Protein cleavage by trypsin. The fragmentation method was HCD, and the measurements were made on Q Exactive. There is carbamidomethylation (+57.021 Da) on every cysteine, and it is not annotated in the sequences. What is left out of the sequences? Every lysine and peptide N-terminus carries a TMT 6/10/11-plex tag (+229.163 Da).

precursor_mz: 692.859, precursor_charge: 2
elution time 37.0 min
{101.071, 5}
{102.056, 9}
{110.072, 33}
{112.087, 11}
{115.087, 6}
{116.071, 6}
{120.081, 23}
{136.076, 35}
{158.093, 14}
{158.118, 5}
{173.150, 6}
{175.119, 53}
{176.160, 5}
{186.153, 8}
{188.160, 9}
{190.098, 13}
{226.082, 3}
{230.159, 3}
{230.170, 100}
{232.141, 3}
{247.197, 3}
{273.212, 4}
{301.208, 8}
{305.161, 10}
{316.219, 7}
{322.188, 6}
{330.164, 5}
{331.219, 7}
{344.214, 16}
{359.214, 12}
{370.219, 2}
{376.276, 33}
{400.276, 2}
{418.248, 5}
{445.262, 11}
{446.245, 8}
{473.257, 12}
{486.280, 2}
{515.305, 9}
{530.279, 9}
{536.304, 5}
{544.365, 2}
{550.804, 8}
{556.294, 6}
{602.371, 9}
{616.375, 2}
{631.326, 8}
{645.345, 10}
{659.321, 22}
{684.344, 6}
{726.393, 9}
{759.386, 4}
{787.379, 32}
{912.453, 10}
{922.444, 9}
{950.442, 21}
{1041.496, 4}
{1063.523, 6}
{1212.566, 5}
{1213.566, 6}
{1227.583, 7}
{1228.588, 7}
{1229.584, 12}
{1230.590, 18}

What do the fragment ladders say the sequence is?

The 2+ precursor at m/z 692.859 corresponds to a neutral mass of 1383.703 Da.

y ladder as read from the C-terminus, with water plus a proton (19.018) as the base:
y1 175.119: +156.101 = R
y2 322.188: +147.069 = F
y? 726.393: +404.205 = a gap, left open
y? 912.453: +186.060 = perhaps W, or A + D, or E + G (order unknown)
y? 1041.496: +129.043 = E
End of the y ladder to MH+: 343.21 = N with the terminal +229.16

b ladder as read from the N-terminus, with a proton (1.007) as the base:
b1 344.214: +343.207 = N with the terminal +229.16
b2 473.257: +129.043 = E
b3 530.279: +57.022 = G
b4 659.321: +129.042 = E
b5 787.379: +128.058 = Q
b6 950.442: +163.063 = Y
b7 1063.523: +113.081 = L/I
Step from the final b ion to the whole peptide (MH+ - H2O): 303.18 = perhaps F + R (order unknown)

The peptide that matches is NEGEQYLFR, with a calculated mass of 1383.699 Da. The steps do not tell L from I, so the letters chosen there are not shown by the ladders.

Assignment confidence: 99%
Peaks accounted for: 101.071 imm. Q, 102.056 imm. E, 112.087 imm. R-17, 120.081 imm. F, 136.076 imm. Y, 158.093 y1-17, 175.119 y1, 230.170 tag ion, 305.161 y2-17, 316.219 a1, 322.188 y2, 344.214 b1, 418.248 y3-17, 445.262 a2, 473.257 b2, 530.279 b3, 631.326 a4, 659.321 b4, 684.344 precursor-17(2+), 726.393 y5, 759.386 a5, 787.379 b5, 912.453 y7, 922.444 a6, 950.442 b6, 1041.496 y8, 1063.523 b7